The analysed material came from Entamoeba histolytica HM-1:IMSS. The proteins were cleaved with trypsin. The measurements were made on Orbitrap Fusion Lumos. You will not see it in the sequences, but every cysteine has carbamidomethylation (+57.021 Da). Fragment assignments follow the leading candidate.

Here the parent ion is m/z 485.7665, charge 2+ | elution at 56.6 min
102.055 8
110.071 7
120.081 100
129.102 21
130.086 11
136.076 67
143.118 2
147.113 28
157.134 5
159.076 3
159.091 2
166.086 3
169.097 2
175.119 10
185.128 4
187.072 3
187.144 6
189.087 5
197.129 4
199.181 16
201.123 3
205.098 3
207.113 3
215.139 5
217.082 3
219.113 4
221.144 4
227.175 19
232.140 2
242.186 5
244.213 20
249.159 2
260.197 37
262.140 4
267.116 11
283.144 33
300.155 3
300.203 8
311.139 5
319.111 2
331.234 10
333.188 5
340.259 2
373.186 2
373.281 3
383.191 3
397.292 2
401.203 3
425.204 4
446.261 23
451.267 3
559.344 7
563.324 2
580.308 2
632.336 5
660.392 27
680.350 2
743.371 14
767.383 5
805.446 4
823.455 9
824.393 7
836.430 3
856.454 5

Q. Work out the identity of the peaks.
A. 147.113 (y1), 260.197 (y2), 331.234 (y3), 446.261 (y4), 559.344 (y5), 660.392 (y6), 823.455 (y7), 311.139 (b2), 129.102 (y1-H2O), 130.086 (y1-NH3), 242.186 (y2-H2O), 805.446 (y7-H2O), 283.144 (a2), 157.134 (int AI-CO), 159.076 (int DA-CO), 185.128 (int AI), 187.072 (int DA), 187.144 (int TI-CO), 197.129 (int TI-H2O), 215.139 (int TI), 300.155 (int IDA), 401.203 (int TIDA), 120.081 (immonium F), 136.076 (immonium Y)

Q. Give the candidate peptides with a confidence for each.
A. FYTIDAIK
How sure: 0.99